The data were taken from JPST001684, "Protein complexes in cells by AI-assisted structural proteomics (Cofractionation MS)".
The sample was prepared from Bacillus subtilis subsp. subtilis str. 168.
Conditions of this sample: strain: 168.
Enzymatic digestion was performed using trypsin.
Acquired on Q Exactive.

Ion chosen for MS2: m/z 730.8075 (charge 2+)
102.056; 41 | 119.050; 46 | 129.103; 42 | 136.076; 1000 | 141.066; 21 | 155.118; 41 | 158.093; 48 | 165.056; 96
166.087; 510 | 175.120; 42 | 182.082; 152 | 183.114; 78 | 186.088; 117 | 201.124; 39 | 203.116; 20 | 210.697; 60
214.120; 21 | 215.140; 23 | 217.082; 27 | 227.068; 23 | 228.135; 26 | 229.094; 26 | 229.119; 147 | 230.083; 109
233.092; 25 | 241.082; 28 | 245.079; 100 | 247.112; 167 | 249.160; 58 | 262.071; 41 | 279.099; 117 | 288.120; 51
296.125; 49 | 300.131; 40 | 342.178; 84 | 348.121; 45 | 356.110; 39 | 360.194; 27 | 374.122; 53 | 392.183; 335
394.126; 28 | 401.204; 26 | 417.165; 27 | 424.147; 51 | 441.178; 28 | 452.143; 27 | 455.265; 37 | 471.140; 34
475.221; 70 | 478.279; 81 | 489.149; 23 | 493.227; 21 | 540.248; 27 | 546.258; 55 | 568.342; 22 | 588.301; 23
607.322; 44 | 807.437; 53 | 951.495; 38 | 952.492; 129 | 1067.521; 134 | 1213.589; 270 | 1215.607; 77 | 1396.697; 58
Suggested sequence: IDYLTADEEDNY, likely, 65%
Observed mass: 1459.600 Da
What each peak is:
ion	m/z
imm. E	102.056
imm. Y	136.076
y1	182.082
a2	201.124
b2	229.119
y2-NH3	279.099
int. TAD	288.120
y2	296.125
int. DEE-H2O	356.110
int. DEE	374.122
b3	392.183
y3-NH3	394.126
int. LTAD	401.204
int. TADE	417.165
int. DEED	489.149
int. DYLT	493.227
b5-H2O	588.301